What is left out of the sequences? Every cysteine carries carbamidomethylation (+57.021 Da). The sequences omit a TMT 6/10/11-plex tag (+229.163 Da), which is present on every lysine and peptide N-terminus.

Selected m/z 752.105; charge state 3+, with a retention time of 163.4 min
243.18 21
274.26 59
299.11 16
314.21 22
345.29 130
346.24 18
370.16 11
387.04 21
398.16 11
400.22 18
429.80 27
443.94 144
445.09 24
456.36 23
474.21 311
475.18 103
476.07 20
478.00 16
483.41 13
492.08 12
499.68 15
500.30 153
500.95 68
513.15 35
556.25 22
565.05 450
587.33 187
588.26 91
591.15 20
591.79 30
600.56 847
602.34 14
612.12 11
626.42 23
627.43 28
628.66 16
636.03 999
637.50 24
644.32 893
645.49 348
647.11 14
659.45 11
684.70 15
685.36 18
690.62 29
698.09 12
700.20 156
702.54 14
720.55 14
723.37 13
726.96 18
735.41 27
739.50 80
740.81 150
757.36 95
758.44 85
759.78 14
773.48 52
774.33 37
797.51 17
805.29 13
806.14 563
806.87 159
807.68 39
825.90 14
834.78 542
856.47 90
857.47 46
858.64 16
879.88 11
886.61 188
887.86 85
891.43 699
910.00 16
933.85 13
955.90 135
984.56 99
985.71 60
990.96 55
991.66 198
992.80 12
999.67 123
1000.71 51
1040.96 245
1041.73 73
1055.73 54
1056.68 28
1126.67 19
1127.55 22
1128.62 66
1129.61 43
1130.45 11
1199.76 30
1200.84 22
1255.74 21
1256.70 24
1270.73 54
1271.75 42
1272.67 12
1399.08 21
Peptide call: TITNNIIEAAQVLGIEAVR - 99%
Mods: only the fixed ones; Elemental formula: C96[13C]4H173N26[15N]O31; Cleavages seen: 14 of 18; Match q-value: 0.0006; Source protein: DNA-directed RNA polymerase subunit (PAPYR_1390, A0ABQ8USU9); Protein's organism: Paratrimastix pyriformis; Order taken from the database: T1-N5
Explained peaks: 274.26 (y2); 345.29 (y3); 456.36 (y4-H2O); 474.21 (y4); 475.18 (y4 13C); 500.30 (b7^2); 565.05 (b8^2); 587.33 (y5); 588.26 (y5 13C); 600.56 (b9^2); 626.42 (y6-H2O); 636.03 (b10^2); 644.32 (y6); 645.49 (y6 13C); 700.20 (b11^2); 739.50 (y7-H2O); 757.36 (y7); 773.48 (b5); 806.14 (b13^2); 834.78 (b14^2); 856.47 (y8); 857.47 (y8 13C); 886.61 (b6); 891.43 (b15^2); 955.90 (b16^2); 984.56 (y9); 985.71 (y9 13C); 990.96 (b17^2); 999.67 (b7); 1000.71 (b7 13C); 1040.96 (b18^2); 1055.73 (y10); 1056.68 (y10 13C); 1128.62 (b8); 1129.61 (b8 13C); 1199.76 (b9); 1200.84 (b9 13C); 1255.74 (y12); 1270.73 (b10); 1271.75 (b10 13C)

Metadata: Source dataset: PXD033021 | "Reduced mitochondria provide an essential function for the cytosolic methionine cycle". Organism of origin: Paratrimastix pyriformis. Conditions of this sample: material: cells; tmt channels: differential centrifugation subcellular fractions (LOPIT). Cleaved with trypsin. Note that the data were acquired on Orbitrap Fusion with CID fragmentation. MS2 resolution: low (0.5 m/z tolerance).